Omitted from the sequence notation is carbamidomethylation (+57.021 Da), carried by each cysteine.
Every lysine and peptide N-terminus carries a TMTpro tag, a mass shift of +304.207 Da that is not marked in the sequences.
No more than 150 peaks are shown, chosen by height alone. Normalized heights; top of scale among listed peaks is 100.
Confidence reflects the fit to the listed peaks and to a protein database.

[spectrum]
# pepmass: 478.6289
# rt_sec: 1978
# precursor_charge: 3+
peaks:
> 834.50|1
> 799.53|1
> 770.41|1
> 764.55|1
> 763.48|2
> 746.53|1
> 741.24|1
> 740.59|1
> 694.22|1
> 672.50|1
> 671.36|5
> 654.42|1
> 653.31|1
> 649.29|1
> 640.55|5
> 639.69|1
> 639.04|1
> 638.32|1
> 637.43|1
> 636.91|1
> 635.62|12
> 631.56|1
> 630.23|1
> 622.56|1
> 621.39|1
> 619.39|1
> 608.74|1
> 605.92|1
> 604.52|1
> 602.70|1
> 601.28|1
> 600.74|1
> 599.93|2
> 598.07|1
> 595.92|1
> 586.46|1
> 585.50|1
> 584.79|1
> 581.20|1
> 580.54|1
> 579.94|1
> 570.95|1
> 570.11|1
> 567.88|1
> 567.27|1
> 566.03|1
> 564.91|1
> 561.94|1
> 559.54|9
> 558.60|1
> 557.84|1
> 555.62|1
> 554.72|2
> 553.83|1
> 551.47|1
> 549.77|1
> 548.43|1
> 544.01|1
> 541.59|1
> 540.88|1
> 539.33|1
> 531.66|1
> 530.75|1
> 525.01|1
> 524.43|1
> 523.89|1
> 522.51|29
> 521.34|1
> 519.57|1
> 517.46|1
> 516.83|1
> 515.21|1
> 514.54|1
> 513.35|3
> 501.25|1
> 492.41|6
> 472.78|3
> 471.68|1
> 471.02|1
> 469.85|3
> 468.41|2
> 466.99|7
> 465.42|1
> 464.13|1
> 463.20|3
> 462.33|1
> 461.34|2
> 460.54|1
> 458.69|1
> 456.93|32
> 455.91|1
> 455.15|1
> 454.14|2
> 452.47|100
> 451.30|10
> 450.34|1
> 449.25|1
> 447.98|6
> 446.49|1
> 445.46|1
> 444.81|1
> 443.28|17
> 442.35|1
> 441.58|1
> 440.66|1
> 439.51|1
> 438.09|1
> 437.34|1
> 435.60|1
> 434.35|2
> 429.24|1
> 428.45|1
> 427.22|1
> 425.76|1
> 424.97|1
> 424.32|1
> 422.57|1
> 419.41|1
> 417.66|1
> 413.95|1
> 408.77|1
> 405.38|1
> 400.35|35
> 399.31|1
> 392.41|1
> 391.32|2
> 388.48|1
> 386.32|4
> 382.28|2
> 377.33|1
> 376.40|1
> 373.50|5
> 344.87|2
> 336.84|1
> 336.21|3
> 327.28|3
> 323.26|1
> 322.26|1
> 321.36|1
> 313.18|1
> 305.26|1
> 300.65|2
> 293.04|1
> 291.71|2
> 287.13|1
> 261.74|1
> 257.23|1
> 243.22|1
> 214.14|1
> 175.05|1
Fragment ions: 451.30 y1 +K, 522.51 y2 +A, 635.62 y3 +I, 763.48 y4 +Q, 513.35 b2 +AH, 300.65 b3++ +S, 671.36 b4 +A, 336.21 b4++, 400.35 b5++ +Q, 456.93 b6++ +I, 492.41 b7++ +A, 452.47 y6-H2O++, 327.28 b4-H2O++, 391.32 b5-H2O++, 472.78 p-H2O+++, 514.54 b2 iso1, 672.50 b4 iso1, 764.55 y4 iso1
Suggested sequence: AHSAQIAK
Confidence: near certain
Mods: only the fixed ones; Cleavages seen: 6 of 7; Neutral mass: 1432.865 Da; Order not fixed by the main ion series: A1-H2

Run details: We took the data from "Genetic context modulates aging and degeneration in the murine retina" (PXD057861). The sample analysed here came from Mus musculus. Cleavage enzyme: trypsin. The instrument was Orbitrap Eclipse, and the fragmentation method was CID. The fragment scans are low resolution (about ±0.5 m/z).